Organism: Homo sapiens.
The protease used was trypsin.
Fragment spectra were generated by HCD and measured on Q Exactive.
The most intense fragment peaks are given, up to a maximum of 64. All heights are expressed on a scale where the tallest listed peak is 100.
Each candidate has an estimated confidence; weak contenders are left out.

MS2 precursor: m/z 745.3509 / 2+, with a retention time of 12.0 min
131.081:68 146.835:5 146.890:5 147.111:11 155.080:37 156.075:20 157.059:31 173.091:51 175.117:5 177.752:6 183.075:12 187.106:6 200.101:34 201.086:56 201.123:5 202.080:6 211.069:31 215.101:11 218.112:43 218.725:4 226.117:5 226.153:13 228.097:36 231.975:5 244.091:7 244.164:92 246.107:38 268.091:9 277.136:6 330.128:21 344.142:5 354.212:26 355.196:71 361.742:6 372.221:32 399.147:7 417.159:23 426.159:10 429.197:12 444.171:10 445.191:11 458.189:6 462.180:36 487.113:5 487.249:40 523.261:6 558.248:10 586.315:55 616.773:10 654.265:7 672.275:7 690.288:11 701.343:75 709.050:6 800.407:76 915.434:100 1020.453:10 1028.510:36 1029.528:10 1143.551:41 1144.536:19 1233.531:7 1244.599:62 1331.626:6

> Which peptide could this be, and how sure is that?
[Carbamidomethyl]-TSTDLDVDVDQPK
ID confidence: probable

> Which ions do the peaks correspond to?
y8 915.434, y2 244.164, y7 800.407, y6 701.343, y3-NH3 355.196, a1 131.081, y11 1244.599, y5 586.315, a2 218.112, y10 1143.551, y4 487.249, b2 246.107, b2-H2O 228.097, y9 1028.510, b4 462.180, y3 372.221, y3-H2O 354.212, int DVD 330.128, y2-H2O 226.153, int DVDV 429.197, b6 690.288, y1 147.111, int DV 215.101, int TDLD 445.191, b4-H2O 444.171, int DQ 244.091, b6-H2O 672.275, y12 1331.626, int DV-CO 187.106, int DLD 344.142, int QP 226.117

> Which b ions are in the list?
b2, b4 and b6.